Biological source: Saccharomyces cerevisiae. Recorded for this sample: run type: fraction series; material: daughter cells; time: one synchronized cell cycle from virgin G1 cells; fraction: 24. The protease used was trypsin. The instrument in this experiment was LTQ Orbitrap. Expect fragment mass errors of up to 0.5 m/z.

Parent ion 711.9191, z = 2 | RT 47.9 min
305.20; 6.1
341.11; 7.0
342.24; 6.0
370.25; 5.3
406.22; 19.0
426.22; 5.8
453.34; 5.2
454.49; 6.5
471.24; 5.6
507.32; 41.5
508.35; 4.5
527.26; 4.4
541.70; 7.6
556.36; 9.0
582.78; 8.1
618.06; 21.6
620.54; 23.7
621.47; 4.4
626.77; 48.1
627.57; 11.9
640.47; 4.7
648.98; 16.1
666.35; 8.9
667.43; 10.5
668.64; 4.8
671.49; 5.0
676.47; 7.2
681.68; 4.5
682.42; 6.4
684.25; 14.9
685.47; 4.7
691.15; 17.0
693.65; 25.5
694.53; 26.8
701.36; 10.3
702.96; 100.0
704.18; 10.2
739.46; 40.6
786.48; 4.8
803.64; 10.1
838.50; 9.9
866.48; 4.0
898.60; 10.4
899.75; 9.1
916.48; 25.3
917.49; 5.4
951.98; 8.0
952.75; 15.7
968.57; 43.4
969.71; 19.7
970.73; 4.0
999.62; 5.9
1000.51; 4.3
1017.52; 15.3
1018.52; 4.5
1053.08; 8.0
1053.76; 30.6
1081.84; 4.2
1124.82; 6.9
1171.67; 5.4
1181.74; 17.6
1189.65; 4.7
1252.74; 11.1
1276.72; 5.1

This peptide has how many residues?
Its length is 15 residues.

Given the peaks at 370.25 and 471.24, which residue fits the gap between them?
A difference of 100.99 is observed; it matches threonine (T), residue mass 101.05.

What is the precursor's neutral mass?
Result 1421.824 Da; calc: (m/z − 1.00728) × 2.

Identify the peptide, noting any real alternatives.
AVAGATNVLITTASK[Label:13C(6)] (0.98)

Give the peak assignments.
370.25: b5; 453.34: b6-H2O; 471.24: b6; 618.06: y13-H2O(2+); 626.77: y13(2+) or y6; 666.35: b8-H2O; 667.43: b8-NH3 or y14-H2O(2+); 676.47: y14(2+); 684.25: b8; 702.96: prec-H2O(2+); 739.46: y7; 838.50: y8; 952.75: y9; 1053.76: y10; 1124.82: y11; 1181.74: y12; 1252.74: y13 or b14-H2O

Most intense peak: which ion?
That peak, m/z 702.96, is prec-H2O(2+): the whole peptide after loss of water.